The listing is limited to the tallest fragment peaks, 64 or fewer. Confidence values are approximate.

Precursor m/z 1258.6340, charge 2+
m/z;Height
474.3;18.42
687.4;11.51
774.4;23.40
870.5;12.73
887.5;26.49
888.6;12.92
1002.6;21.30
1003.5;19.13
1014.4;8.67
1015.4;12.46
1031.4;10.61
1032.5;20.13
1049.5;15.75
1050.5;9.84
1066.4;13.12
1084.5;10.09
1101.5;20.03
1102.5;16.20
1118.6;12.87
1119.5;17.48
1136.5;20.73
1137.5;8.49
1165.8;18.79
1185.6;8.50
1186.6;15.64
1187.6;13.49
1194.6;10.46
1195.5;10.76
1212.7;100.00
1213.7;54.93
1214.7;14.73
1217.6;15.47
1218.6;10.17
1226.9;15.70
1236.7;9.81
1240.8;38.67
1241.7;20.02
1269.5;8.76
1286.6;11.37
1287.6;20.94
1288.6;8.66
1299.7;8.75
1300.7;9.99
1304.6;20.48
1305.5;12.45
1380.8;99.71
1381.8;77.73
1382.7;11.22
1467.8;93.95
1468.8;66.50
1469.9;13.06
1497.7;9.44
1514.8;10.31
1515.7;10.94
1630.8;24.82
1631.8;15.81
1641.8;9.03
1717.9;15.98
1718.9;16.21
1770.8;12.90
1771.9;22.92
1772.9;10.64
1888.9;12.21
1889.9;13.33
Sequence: VSQANQGNSYSPAPLDLSNVVLSR
Match probability: 0.90
Theoretical neutral mass: 2515.2667 Da; Precursor error: -5.3 ppm; Explained intensity: 73%; Bond coverage: 13 of 23; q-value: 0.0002; Measured neutral mass: 2515.253 Da; Termini: one end was not made by the enzyme; Order not shown by the fragments: V1-S2, A4-Q6, G7-N8, P12-A13, P14-L15, N19-V20, V21-R24
Identified fragments:
- y4, 474.3
- y6, 687.4
- y7, 774.4
- y8-NH3, 870.5
- y8, 887.5
- y8 isotope, 888.6
- y9, 1002.6
- b10-H2O, 1031.4
- b10-NH3, 1032.5
- b10, 1049.5
- b10 isotope, 1050.5
- y21²⁺, 1101.5
- b11-H2O, 1118.6
- b11-NH3, 1119.5
- b11, 1136.5
- b11 isotope, 1137.5
- y22²⁺, 1165.8
- y11, 1212.7
- y11 isotope, 1213.7
- b13-H2O, 1286.6
- b13-NH3, 1287.6
- b13-NH3 isotope, 1288.6
- b13, 1304.6
- b13 isotope, 1305.5
- y13, 1380.8
- y13 isotope, 1381.8
- y14, 1467.8
- y14 isotope, 1468.8
- b15-NH3, 1497.7
- b15, 1514.8
- b15 isotope, 1515.7
- y15, 1630.8
- y15 isotope, 1631.8
- y16, 1717.9
- y16 isotope, 1718.9
- y18, 1888.9
- y18 isotope, 1889.9

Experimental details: Recorded for this sample: run type: standard; material: synthetic tryptic peptide pool. Fragmentation: CID; instrument: Orbitrap Fusion ETD. Fragment m/z values are accurate only to about 0.5. Origin: chemical peptide synthesis.